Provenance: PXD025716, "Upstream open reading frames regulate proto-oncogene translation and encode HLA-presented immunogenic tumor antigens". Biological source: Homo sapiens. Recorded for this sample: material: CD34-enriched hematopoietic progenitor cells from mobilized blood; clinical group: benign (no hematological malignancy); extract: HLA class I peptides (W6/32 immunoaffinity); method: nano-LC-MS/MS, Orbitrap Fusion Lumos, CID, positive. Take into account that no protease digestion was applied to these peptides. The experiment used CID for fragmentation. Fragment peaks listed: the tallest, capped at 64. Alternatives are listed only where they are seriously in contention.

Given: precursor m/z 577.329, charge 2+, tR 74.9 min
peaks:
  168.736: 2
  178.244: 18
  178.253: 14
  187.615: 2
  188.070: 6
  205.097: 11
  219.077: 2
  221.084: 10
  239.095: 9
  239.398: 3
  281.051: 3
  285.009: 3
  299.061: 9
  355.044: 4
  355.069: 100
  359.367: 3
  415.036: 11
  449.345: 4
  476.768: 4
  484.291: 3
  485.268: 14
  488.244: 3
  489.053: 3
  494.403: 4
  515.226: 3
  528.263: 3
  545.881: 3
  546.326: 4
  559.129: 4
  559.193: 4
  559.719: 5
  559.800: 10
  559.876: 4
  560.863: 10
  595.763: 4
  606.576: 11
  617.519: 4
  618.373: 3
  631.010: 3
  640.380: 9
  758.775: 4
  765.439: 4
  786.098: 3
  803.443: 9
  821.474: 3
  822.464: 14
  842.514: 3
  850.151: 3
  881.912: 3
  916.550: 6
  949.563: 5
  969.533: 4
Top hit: ALFSFRVKW, confident, 98%
Elemental formula: C58H84N14O11 | Intensity explained: 13% | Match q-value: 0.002 | Protein: Golgi apparatus membrane protein TVP23 homolog B (TVP23B, Q9NYZ1) | Position in protein: 145-153 | Taxon: Homo sapiens | Neutral mass: 1152.643 Da | Residues the ladder does not order: A1-L2, S4-V7
Peak labels:
mz,ion
205.10,y1
822.46,y6
969.53,y7
485.27,y7++
821.47,b7
949.56,b8